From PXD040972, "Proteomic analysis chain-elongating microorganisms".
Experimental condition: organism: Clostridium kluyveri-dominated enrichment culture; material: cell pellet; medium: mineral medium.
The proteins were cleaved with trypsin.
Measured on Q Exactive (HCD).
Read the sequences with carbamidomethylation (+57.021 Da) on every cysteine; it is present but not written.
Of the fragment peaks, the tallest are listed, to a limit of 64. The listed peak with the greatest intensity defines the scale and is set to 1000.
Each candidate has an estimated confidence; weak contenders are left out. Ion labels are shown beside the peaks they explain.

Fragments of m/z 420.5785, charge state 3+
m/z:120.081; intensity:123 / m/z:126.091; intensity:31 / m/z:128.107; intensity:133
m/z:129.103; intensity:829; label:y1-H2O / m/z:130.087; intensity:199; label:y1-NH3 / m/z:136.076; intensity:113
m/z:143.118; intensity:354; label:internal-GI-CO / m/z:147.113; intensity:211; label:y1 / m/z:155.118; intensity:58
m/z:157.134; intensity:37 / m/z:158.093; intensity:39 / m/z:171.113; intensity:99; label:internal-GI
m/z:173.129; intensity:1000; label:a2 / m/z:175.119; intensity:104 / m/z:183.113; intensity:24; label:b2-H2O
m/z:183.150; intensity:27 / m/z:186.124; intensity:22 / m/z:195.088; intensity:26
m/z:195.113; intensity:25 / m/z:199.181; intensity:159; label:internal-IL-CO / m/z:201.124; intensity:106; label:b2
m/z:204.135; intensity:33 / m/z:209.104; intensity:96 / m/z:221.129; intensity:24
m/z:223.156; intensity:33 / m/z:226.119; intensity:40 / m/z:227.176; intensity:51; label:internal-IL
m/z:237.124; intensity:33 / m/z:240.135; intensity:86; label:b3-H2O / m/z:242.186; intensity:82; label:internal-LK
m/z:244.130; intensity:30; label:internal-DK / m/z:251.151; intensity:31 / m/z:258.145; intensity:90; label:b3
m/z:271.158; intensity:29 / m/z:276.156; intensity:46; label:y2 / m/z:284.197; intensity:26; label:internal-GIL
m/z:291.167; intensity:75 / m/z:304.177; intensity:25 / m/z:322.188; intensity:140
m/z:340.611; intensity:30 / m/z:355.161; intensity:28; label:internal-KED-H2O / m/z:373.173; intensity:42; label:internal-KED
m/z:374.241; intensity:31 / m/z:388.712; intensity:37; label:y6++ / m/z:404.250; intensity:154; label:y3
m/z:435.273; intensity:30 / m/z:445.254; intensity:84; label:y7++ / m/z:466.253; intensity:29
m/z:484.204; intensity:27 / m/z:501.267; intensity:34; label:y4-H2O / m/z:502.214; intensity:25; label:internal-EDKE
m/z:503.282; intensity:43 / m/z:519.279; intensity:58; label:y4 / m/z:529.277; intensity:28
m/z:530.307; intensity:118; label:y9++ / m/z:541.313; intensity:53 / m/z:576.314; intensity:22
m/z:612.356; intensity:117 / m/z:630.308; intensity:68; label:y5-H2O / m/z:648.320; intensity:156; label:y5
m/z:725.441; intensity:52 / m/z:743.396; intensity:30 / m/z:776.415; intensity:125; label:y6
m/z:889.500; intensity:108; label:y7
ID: TVGILKEDKEK [99%]
Modified residues: none
Molecular formula: C55H98N14O19
Calculated mass: 1258.7133 Da
Precursor error: +0.3 ppm
Share of listed intensity explained: 71%
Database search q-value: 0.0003
Order taken from the database: T1-V2